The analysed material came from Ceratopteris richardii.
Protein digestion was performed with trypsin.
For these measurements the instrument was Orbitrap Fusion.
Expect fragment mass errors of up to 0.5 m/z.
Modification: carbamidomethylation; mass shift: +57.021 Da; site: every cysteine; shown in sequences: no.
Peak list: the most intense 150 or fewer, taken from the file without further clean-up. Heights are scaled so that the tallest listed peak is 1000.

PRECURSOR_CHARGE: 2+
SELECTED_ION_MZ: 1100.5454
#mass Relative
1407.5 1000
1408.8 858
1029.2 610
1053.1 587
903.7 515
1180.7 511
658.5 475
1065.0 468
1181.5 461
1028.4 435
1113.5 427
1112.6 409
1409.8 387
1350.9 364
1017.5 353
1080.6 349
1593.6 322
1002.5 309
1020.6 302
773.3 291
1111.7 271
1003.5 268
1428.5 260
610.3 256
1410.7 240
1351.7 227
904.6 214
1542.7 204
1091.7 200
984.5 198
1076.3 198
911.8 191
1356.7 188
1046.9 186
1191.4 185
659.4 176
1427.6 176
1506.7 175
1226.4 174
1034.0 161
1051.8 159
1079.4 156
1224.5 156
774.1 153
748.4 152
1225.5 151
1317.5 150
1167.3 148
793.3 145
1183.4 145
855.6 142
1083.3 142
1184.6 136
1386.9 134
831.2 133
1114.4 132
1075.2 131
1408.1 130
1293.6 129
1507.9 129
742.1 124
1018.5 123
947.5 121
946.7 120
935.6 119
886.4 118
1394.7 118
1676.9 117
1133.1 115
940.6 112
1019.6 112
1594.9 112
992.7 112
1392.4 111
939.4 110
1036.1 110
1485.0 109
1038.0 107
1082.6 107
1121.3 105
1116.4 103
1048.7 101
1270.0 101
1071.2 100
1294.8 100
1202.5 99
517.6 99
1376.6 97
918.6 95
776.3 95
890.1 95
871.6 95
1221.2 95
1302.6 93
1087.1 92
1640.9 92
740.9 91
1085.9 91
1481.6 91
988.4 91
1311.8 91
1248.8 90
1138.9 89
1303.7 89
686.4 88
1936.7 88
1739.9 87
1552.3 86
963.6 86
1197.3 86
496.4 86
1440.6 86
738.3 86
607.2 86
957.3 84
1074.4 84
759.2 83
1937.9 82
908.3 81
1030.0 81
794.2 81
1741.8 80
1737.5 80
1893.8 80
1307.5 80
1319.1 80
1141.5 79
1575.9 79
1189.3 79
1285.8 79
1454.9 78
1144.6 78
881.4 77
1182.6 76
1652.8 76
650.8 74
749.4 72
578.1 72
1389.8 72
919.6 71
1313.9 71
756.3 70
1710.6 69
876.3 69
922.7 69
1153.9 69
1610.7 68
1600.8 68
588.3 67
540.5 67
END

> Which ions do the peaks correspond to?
{"607.2": "b5", "658.5": "y6", "659.4": "y6 isotope", "773.3": "y7", "776.3": "b7-NH3", "793.3": "b7", "794.2": "b7 isotope", "886.4": "y8", "1002.5": "b10-H2O", "1017.5": "y9", "1018.5": "y9 isotope", "1020.6": "b10", "1091.7": "p-H2O^2+", "1180.7": "y10", "1183.4": "b11", "1184.6": "b11 isotope", "1293.6": "y11", "1294.8": "y11 isotope", "1350.9": "y12", "1351.7": "y12 isotope", "1389.8": "y13-H2O", "1407.5": "y13", "1427.6": "b13", "1506.7": "y14", "1542.7": "b14", "1575.9": "y15-H2O", "1593.6": "y15"}

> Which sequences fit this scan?
DENTFSVGGLYMLDPLTTVK
Confidence: firm
Alternatives: none close

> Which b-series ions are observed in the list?
b5, b7, b10, b11, b13 and b14.

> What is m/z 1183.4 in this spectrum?
m/z 1183.4 corresponds to b11, i.e. the first 11 residues (DENTFSVGGLY), charge 1+.

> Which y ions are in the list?
y6, y7, y8, y9, y10, y11, y12, y13, y14 and y15.